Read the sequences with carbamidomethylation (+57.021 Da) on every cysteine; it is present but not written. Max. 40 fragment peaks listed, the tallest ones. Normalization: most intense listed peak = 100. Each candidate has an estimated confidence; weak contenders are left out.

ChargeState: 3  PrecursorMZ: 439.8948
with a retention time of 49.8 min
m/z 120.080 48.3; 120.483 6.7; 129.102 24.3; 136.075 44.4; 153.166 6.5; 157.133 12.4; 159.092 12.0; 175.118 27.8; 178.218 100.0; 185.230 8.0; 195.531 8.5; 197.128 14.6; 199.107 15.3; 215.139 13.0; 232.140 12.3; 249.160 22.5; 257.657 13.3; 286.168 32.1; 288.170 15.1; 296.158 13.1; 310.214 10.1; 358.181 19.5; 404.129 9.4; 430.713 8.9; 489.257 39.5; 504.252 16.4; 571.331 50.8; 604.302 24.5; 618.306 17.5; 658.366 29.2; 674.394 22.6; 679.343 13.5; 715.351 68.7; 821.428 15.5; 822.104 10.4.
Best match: FNK[GG]VPEWQR (99%)
Modifications: a diglycine remnant of ubiquitin on K3
Molecular formula: C60H88N18O16
Error: +0.0 ppm
Bond coverage: 5 of 8
Protein: DnaJ homolog subfamily C member 13 (DNAJC13, O75165)
Residues: 694-702
Organism: Homo sapiens
Precursor neutral mass: 1316.663 Da
Residues the ladder does not order: F1-K3, W7-Q8
Identified fragments:
175.118 → y1
489.257 → y3
618.306 → y4
715.351 → y5
358.181 → y5++
504.252 → b3
120.080 → F immonium
159.092 → W immonium

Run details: The sample was taken from Homo sapiens. Sample details: strain: HEK293T; material: cells; genotype: mysterin ATPase mutant (K2426A/K2775A) overexpression; extract: K-ε-GG ubiquitin remnant peptide enrichment. The enzyme used for digestion was trypsin. These are HCD spectra acquired on Orbitrap Fusion Lumos.